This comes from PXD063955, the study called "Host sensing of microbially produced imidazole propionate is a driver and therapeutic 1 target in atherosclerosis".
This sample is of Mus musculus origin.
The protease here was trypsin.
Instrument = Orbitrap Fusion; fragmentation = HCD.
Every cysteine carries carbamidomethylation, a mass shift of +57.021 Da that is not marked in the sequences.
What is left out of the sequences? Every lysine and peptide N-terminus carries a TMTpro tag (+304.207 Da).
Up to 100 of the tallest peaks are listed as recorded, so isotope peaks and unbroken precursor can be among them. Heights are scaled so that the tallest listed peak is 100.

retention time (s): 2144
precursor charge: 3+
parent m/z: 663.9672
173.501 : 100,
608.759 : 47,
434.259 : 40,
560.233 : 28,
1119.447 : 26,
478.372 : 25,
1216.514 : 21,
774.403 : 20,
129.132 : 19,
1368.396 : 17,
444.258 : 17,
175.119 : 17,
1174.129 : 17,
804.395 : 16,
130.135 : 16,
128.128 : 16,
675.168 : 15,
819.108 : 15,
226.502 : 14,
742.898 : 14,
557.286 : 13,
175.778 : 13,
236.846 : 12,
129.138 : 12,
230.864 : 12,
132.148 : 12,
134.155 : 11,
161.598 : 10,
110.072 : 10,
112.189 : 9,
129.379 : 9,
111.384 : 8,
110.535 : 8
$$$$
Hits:
1) EPDQPPCCEEPTAR: good, 90%
PTMs: only the fixed ones | Formula: C75[13C]7H129N21[15N]2O30S2 | Monoisotopic mass: 1988.8893 Da | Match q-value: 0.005 | Order not shown by the fragments: P2-Q4, P6-E10, P11-A13
Labelled peaks: reporter ion (128.13), reporter ion (129.13), reporter ion (129.14), reporter ion (130.14), reporter ion (132.15), reporter ion (134.16), y1 (175.12), b1 (434.26), y4 (444.26), y9(2+) (560.23), y10(2+) (608.76), b4 (774.40), y10 (1216.51)